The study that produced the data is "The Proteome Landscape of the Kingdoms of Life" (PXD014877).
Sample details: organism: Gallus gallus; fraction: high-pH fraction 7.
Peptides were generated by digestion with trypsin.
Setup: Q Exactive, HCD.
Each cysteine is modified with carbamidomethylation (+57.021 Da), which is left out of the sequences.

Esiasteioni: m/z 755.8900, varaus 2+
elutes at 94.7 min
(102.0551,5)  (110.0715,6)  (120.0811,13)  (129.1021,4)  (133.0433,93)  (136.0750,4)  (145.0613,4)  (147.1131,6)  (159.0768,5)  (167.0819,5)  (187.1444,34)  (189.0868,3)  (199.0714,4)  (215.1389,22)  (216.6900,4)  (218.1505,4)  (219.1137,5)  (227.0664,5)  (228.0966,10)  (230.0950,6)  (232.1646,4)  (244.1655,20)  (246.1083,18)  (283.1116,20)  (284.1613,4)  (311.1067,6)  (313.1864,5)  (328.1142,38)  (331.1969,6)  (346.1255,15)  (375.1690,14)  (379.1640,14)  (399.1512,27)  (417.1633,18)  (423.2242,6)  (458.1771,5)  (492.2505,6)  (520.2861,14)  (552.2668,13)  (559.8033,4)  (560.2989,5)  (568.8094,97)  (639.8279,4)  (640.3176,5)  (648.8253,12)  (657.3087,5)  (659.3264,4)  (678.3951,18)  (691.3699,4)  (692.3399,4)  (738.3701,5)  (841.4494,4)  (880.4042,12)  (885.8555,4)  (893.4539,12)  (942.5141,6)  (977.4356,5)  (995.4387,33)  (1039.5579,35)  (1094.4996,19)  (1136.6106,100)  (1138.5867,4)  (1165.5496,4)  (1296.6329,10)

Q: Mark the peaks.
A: 147.1131 y1, 244.1655 y2, 331.1969 y3, 678.3951 y6, 841.4494 y7, 942.5141 y8, 1039.5579 y9, 520.2861 y9^2, 1136.6106 y10, 568.8094 y10^2, 1296.6329 y11, 648.8253 y11^2, 215.1389 b2, 375.1690 b3, 129.1021 y1-H2O, 313.1864 y3-H2O, 559.8033 y10-H2O^2, 560.2989 y10-NH3^2, 640.3176 y11-NH3^2, 187.1444 a2, 110.0715 imm(H), 133.0433 imm(C(cam)), 136.0750 imm(Y)

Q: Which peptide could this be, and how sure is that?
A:
1. TLCPPTYPHLSPK [almost certain]